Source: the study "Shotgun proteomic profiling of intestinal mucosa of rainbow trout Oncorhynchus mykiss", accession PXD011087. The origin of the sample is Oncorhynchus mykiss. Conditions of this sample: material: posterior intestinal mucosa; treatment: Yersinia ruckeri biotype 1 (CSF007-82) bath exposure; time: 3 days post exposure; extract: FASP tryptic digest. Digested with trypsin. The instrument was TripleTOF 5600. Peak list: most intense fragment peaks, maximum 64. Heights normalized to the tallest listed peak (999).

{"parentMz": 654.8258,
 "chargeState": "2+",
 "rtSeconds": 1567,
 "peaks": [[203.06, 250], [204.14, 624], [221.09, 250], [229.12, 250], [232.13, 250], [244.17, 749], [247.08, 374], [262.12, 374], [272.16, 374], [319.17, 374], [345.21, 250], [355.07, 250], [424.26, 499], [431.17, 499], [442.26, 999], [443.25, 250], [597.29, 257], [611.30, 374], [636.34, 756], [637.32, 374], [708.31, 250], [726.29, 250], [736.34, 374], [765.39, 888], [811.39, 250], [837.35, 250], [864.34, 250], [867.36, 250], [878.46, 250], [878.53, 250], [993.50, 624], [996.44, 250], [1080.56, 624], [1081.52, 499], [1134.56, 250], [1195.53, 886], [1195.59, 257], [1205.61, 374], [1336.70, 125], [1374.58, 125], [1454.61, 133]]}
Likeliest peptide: LDSDLEGHPTPK
Match probability: 50%
Could also be: IDSDLEGHPTPK, 50%
I/L variants: identical fragment masses.
Measured neutral mass: 1307.637 Da
Identified fragments under the best match:
b2	229.12
y2	244.17
y3	345.21
y4-H2O	424.26
b4	431.17
y4	442.26
y6	636.34
y7	765.39
y8	878.46
y9	993.50